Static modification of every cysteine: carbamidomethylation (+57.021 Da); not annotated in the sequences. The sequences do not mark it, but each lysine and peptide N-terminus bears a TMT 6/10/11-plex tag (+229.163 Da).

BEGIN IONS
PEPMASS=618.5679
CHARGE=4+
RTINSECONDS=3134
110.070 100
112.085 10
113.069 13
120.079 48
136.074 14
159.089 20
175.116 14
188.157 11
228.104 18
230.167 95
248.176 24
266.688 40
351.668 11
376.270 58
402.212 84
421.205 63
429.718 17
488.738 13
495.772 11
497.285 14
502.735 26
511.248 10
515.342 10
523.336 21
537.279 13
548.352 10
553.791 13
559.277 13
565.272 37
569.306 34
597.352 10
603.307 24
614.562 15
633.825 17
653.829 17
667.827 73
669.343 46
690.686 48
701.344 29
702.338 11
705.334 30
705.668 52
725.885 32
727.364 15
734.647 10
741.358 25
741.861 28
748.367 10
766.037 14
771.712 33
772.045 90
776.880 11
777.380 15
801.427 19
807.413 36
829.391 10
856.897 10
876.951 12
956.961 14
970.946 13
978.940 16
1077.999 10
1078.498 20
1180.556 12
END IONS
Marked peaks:
m/z 376.270: y1+
m/z 266.688: y2++
m/z 495.772: y7++
m/z 569.306: y8++
m/z 633.825: y9++
m/z 669.343: y10++
m/z 725.885: y11++
m/z 807.413: y12++
m/z 690.686: y15+++
m/z 402.212: b2+
m/z 565.272: b3+
m/z 351.668: b4++
m/z 429.718: b5++
m/z 511.248: b6++
m/z 603.307: b8++
m/z 667.827: b9++
m/z 741.358: b10++
m/z 776.880: b11++
m/z 515.342: y2-NH3+
m/z 801.427: y5-NH3+
m/z 876.951: y13-NH3++
m/z 421.205: b5-NH3++
m/z 502.735: b6-NH3++
m/z 559.277: b7-NH3++
m/z 537.279: a3+
m/z 110.070: immonium H
m/z 112.085: immonium R-NH3
m/z 120.079: immonium F
m/z 136.074: immonium Y
m/z 230.167: intact tag
m/z 741.861: b10++ isotope
m/z 777.380: b11++ isotope
Proposed sequence: GDYHRYLAEFATGNDRK (very strong)
Theoretical neutral mass: 2470.2759 Da | Precursor mass error: -13.5 ppm | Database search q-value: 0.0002 | Protein match: 14-3-3 protein epsilon (Ywhae, P62259) | Position in protein: 126-142 | Precursor neutral mass: 2470.242 Da

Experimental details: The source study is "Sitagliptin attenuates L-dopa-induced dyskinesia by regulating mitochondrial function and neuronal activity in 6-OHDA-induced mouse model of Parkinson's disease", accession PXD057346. Species sampled: Mus musculus. Experimental condition: run type: fraction series; material: striatum; mixed conditions: vehicle + L-dopa and sitagliptin + L-dopa; fraction: fraction 09. Proteolysis was carried out with trypsin. Instrument: Orbitrap Exploris 240 (fragmentation by HCD).